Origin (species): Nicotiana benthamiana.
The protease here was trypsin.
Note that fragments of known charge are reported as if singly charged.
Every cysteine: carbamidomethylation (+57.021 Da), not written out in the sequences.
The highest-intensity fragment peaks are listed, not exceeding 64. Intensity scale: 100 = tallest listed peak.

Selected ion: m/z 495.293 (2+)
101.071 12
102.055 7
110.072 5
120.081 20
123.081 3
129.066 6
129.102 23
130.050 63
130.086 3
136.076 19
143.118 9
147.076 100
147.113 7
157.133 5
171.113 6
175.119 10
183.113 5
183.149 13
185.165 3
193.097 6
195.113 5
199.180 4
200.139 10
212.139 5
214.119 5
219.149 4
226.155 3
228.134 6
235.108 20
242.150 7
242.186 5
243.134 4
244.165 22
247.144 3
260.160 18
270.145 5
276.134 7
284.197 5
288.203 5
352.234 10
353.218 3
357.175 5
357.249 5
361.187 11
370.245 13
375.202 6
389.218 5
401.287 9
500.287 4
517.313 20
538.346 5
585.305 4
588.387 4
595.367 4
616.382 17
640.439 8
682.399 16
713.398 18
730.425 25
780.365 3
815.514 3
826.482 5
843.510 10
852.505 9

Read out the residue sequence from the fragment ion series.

The precursor m/z of 495.293 at charge 2+ translates to a neutral mass of 988.571 Da.

b series, reading in from the N-terminus, initial value a proton (1.007):
b2 242.186: +241.179 = a gap that fits K + L/I (order open)
b3 370.245: +128.059 = Q
b4 517.313: +147.068 = F
b5 616.382: +99.069 = V
b6 730.425: +114.043 = N
b7 843.510: +113.085 = L/I
Gap from the last b ion to MH+ - H2O: 128.06 = Q

The steps fix <gap 241.179>QFVNLQ, where a mass stands for residues that they leave open. L = Leu or Ile.

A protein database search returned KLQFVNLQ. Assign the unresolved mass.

Gap 241.179 -> KL (241.179)
The whole peptide comes to 988.571 Da, against 988.571 measured.

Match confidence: 99%
Fragment matches: 101.07 is imm Q, 120.08 is imm F, 129.07 is y1-H2O, 130.05 is y1-NH3, 147.08 is y1, 200.14 is NL-CO internal, 214.12 is VN internal, 219.15 is FV-CO internal, 228.13 is NL internal, 242.15 is y2-H2O, 242.19 is b2, 243.13 is y2-NH3, 247.14 is FV internal, 260.16 is y2, 276.13 is QF internal, 352.23 is b3-H2O, 353.22 is b3-NH3, 357.18 is y3-NH3, 361.19 is FVN internal, 370.25 is b3, 375.20 is QFV internal, 389.22 is LQF internal, 500.29 is b4-NH3, 517.31 is b4, 588.39 is a5, 616.38 is b5, 713.40 is b6-NH3, 730.43 is b6, 815.51 is a7, 826.48 is b7-NH3, 843.51 is b7